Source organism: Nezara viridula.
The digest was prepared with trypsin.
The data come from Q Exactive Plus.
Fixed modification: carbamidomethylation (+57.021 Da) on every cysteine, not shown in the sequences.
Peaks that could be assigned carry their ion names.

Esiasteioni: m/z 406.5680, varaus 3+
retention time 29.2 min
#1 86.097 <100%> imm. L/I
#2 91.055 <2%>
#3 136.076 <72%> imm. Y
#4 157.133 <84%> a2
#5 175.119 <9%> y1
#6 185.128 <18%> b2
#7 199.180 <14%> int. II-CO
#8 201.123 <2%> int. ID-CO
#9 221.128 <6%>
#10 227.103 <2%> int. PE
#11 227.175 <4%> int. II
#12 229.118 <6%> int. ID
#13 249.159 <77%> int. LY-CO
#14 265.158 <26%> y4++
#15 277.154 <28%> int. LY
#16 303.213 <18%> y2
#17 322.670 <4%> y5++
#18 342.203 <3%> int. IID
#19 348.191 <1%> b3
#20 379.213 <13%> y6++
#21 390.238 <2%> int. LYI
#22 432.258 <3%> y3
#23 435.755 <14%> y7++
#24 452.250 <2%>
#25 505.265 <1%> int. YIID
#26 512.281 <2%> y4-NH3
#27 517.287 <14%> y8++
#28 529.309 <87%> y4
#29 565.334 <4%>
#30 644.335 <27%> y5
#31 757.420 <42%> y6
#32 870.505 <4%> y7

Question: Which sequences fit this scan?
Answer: {"ALYIIDPEKR": "very high"}

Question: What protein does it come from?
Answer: 1-Cys peroxiredoxin (NEZAVI_LOCUS12877, A0A9P0HLU8), residues 128 to 137 (other genes whose proteins hold it: 1).